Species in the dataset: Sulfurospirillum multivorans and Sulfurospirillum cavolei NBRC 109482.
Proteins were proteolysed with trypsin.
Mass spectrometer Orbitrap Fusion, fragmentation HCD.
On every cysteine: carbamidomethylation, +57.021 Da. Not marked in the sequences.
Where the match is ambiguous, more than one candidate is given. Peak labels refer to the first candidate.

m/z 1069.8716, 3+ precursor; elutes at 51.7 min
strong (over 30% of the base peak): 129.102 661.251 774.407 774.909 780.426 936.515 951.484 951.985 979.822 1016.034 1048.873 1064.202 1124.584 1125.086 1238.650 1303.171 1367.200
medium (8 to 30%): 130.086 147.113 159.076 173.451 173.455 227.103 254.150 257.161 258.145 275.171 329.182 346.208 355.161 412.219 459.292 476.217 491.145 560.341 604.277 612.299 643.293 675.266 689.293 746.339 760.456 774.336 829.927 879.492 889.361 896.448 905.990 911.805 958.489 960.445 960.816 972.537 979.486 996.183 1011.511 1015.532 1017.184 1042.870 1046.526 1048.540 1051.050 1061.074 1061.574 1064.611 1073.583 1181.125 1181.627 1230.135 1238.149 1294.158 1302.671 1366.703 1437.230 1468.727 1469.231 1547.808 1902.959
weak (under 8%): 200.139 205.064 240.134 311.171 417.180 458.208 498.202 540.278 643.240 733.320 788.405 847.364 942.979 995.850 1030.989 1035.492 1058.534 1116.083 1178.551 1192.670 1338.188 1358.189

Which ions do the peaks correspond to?
y1 +K 147.113; y2 +Q 275.171; y3 +A 346.208; y4 +L 459.292; y5 +T 560.341; y7 +GY 780.426; y8 +V 879.492; y9 +G 936.515; y10 +K 1064.611; y11 +Q 1192.670; y14 +PEE 1547.808; y14++ 774.407; y17++ +PEQ 951.484; y18++ +K 1015.532; y19++ +A 1051.050; y20++ +F 1124.584; y21++ +I 1181.125; y22++ +N 1238.149; y23++ +E 1302.671; y24++ +A 1338.188; y25++ +G 1366.703; y27++ +GM[Oxidation] 1468.727; y27+++ 979.486; y28+++ +L 1017.184; b2 +AS 159.076; b4 +LG 329.182; b5 +M[Oxidation] 476.217; b7 +GA 604.277; b8 +E 733.320; b9 +N 847.364; b10 +I 960.445; b12 +FA 1178.551; y1-H2O 129.102; y1-NH3 130.086; y2-H2O 257.161; y2-NH3 258.145; y15-NH3++ 829.927; y17-NH3++ 942.979; y23-NH3++ 1294.158; y25-NH3++ 1358.189; b3-H2O 254.150; b4-H2O 311.171; b5-CH4SO 412.219; b5-H2O 458.208; b7-CH4SO 540.278; b10-CH4SO 896.448; precursor-CH4SO+++ 1048.540; precursor-NH3+++ 1064.202; AK internal 200.139; GM[Oxidation] internal 205.064; PE internal 227.103; PEQ internal 355.161; PEEQK internal 612.299; y14++ isotope 774.909; y17++ isotope 951.985; y27+++ isotope 979.822; y18++ isotope 1016.034; precursor-CH4SO+++ isotope 1048.873; y20++ isotope 1125.086; y21++ isotope 1181.627; y22++ isotope 1238.650; y23++ isotope 1303.171; y25++ isotope 1367.200; y27++ isotope 1469.231

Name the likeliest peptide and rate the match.
ASLGM[Oxidation]GAENIFAKPEQPEEQKGVGYTLAQK (99%)